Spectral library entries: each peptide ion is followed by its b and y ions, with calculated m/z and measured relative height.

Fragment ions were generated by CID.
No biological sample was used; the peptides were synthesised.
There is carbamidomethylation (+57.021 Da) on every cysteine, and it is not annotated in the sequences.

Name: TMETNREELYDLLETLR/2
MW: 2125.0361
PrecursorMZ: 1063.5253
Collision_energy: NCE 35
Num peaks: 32
389.251 8 y3
518.293 5 y4
577.229 2 b5
631.377 5 y5
691.798 5 b11^2+
733.330 11 b6
744.461 95 y6
748.340 3 b12^2+
775.415 8 y12^2+
804.882 3 b13^2+
832.436 5 y13^2+
859.488 14 y7
862.372 6 b7
869.404 3 b14^2+
882.960 32 y14^2+
919.927 6 b15^2+
947.481 9 y15^2+
976.469 3 b16^2+
991.415 26 b8
1013.002 8 y16^2+
1022.552 27 y8
1104.499 8 b9
1135.636 27 y9
1264.678 14 y10
1267.562 8 b10
1382.589 100 b11
1393.721 18 y11
1495.673 8 b12
1608.757 5 b13
1737.800 18 b14
1838.848 2 b15
1951.932 6 b16

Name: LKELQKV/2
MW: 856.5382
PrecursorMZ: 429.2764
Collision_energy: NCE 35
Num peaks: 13
242.186 26 b2
242.660 4 b4^2+
246.181 16 y2
370.737 17 b6^2+
371.229 26 b3
372.734 68 y6^2+
374.240 8 y3
484.313 6 b4
487.324 19 y4
612.372 17 b5
616.366 100 y5
740.466 11 b6
744.461 12 y6

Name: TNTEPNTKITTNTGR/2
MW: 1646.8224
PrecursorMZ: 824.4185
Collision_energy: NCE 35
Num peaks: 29
317.146 3 b3
333.188 2 y3
446.188 5 b4
447.231 4 y4
496.280 1 y9^2+
548.279 9 y5
553.302 3 y10^2+
601.828 91 y11^2+
649.326 47 y6
657.284 13 b6
658.328 6 b12^2+
666.349 7 y12^2+
708.852 3 b13^2+
716.873 32 y13^2+
758.332 2 b7
762.410 46 y7
773.895 10 y14^2+
886.427 4 b8
890.505 16 y8
991.553 10 y9
999.511 14 b9
1100.558 4 b10
1105.596 5 y10
1201.606 2 b11
1202.649 100 y11
1315.649 2 b12
1331.691 4 y12
1416.697 1 b13
1432.739 4 y13

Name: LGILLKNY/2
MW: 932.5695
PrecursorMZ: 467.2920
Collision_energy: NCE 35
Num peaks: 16
171.113 8 b2
182.081 18 y1
284.197 48 b3
296.124 19 y2
376.755 5 b7^2+
382.239 24 y6^2+
397.281 38 b4
410.750 1 y7^2+
424.219 50 y3
510.365 31 b5
537.303 96 y4
638.460 15 b6
650.387 100 y5
752.503 33 b7
763.471 21 y6
820.493 17 y7

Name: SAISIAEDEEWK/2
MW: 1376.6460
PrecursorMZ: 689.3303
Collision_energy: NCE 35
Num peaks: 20
272.160 6 b3
333.192 8 y2
359.193 7 b4
462.235 6 y3
472.277 13 b5
543.314 11 b6
553.754 1 y9^2+
591.277 7 y4
610.296 27 y10^2+
672.356 7 b7
706.304 18 y5
787.383 4 b8
835.347 37 y6
906.384 100 y7
916.426 4 b9
1019.468 15 y8
1045.468 8 b10
1106.500 33 y9
1219.584 2 y10
1231.548 9 b11

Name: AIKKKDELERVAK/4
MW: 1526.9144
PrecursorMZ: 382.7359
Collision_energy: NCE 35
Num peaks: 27
147.113 2 y1
157.115 16 b3^2+
158.445 2 y4^3+
185.128 3 b2
237.163 3 y4^2+
285.210 8 b5^2+
342.724 7 b6^2+
358.227 8 y6^2+
363.208 4 y9^3+
404.575 5 b10^3+
405.907 10 y10^3+
422.748 14 y7^2+
437.598 10 b11^3+
441.318 1 b4
448.605 100 y11^3+
461.277 19 b12^3+
463.787 1 b8^2+
473.319 2 y4
480.261 22 y8^2+
486.300 28 y12^3+
528.308 2 b9^2+
544.309 8 y9^2+
569.413 1 b5
602.362 2 y5
608.356 27 y10^2+
655.893 2 b11^2+
672.404 1 y11^2+

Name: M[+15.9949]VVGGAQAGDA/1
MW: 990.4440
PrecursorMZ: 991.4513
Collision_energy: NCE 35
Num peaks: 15
333.140 2 y4
346.180 5 b3
403.201 2 b4
460.222 3 b5
461.199 10 y5
531.260 15 b6
532.236 8 y6
589.258 4 y7
646.279 60 y8
659.318 42 b7
730.355 70 b8
745.348 51 y9
787.377 23 b9
844.416 30 y10
902.404 100 b10

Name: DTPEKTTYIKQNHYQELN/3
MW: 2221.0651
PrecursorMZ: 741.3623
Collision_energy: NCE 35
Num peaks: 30
246.145 5 y2
375.187 2 y3
443.177 2 b4
468.719 2 b8^2+
503.246 5 y4
523.239 2 y8^2+
589.309 2 b10^2+
643.828 3 y10^2+
653.338 25 b11^2+
666.309 8 y5
672.320 5 b6
710.359 6 b12^2+
725.360 3 y11^2+
773.368 2 b7
775.884 2 y12^2+
778.889 12 b13^2+
803.368 8 y6
826.407 9 y13^2+
860.420 22 b14^2+
890.455 12 y14^2+
917.411 12 y7
924.450 34 b15^2+
936.431 9 b8
954.976 6 y15^2+
988.971 65 b16^2+
1003.503 55 y16^2+
1045.470 100 y8
1049.515 8 b9
1173.565 2 y9
1177.610 2 b10

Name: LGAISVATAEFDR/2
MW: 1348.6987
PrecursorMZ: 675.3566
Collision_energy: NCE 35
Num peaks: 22
242.150 9 b3
290.146 2 y2
355.234 9 b4
437.214 12 y3
442.266 5 b5
541.334 16 b6
554.785 3 y10^2+
566.257 31 y4
590.304 3 y11^2+
612.372 8 b7
618.815 1 y12^2+
637.294 30 y5
713.419 4 b8
738.342 52 y6
784.456 6 b9
809.379 100 y7
908.447 30 y8
913.499 4 b10
995.479 79 y9
1060.567 2 b11
1108.563 7 y10
1175.594 4 b12

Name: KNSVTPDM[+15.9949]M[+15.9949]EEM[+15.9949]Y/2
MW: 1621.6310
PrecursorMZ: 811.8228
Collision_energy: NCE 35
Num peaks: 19
243.145 1 b2
329.117 5 y2
429.246 11 b4
458.159 1 y3
530.293 48 b5
647.768 1 b11^2+
721.286 15 b12^2+
734.237 4 y5
742.373 6 b7
881.273 5 y6
889.408 4 b8
996.299 2 y7
1036.444 3 b9
1093.352 100 y8
1165.486 5 b10
1194.400 41 y9
1293.468 2 y10
1294.529 9 b11
1380.500 3 y11

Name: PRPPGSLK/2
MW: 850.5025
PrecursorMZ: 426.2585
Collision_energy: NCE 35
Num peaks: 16
147.113 23 y1
253.148 2 b5^2+
254.161 79 b2
260.197 9 y2
296.664 5 b6^2+
347.229 4 y3
351.214 2 b3
353.206 13 b7^2+
377.732 9 y7^2+
404.250 4 y4
501.303 3 y5
505.288 7 b5
592.320 25 b6
598.356 90 y6
705.404 100 b7
754.457 2 y7

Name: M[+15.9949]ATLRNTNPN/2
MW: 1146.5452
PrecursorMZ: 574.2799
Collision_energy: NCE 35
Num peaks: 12
230.114 50 y2
344.156 4 y3
459.727 8 b8^2+
465.244 3 y8^2+
500.762 2 y9^2+
508.253 14 b9^2+
559.247 7 y5
715.348 5 y6
804.403 7 b7
828.432 3 y7
918.446 100 b8
929.480 4 y8

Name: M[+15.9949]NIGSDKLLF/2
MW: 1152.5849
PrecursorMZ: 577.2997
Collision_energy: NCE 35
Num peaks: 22
166.086 5 y1
262.086 13 b2
279.170 18 y2
375.170 33 b3
390.219 2 y7^2+
392.254 2 y3
432.191 3 b4
438.218 10 b8^2+
446.761 2 y8^2+
494.760 62 b9^2+
503.782 100 y9^2+
519.223 6 b5
520.349 7 y4
634.250 5 b6
635.376 4 y5
722.408 5 y6
762.345 6 b7
779.430 44 y7
875.429 41 b8
892.514 6 y8
988.513 32 b9
1006.557 2 y9